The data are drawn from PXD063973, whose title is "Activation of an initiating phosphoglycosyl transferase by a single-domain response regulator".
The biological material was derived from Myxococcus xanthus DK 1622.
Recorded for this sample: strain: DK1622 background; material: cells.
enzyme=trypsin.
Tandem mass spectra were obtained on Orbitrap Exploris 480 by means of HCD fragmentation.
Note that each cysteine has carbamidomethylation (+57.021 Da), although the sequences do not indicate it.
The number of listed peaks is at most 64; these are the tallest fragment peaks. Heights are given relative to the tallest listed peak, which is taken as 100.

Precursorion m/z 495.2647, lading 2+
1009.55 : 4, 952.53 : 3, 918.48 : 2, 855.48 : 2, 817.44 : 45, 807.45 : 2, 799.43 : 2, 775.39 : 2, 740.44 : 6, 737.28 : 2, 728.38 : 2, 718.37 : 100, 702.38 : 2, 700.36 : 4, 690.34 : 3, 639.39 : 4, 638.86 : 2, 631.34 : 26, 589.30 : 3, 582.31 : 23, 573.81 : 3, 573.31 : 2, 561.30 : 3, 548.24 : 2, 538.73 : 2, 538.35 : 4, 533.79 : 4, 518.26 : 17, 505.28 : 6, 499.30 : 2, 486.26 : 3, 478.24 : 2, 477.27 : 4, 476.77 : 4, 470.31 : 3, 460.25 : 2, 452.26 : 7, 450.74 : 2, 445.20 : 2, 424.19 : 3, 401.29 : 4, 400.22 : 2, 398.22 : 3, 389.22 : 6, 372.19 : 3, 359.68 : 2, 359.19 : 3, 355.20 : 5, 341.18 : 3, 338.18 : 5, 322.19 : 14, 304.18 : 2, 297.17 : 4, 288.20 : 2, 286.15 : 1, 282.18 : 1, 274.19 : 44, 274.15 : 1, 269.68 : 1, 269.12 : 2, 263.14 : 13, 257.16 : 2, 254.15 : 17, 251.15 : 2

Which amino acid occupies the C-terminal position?
Arginine, i.e. R.

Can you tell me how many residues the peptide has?
Its length is 9 residues.

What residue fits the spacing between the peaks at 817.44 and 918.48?
A gap of 101.04 fits threonine (T), residue mass 101.05.

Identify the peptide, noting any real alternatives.
ATVSLEDVR (99%)

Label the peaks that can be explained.
y2 (274.19), y3 (389.22), y4 (518.26), y5 (631.34), y6 (718.37), y7 (817.44), y8 (918.48), b4 (359.19), y2-NH3 (257.16), y3-NH3 (372.19), y6-H2O (700.36), y7-H2O (799.43), y7-H2O++ (400.22), y8-H2O++ (450.74), b3-H2O (254.15), b4-H2O (341.18), parent-H2O++ (486.26), int(SLED) (445.20)
Likely also present: AHLPGGPDTTHLLR, charge 3, m/z 495.60; its peaks: y2 (288.20), b3 (322.19), y3 (401.29), y4 (538.35), y5 (639.39), y6 (740.44), y8 (952.53), y9 (1009.55)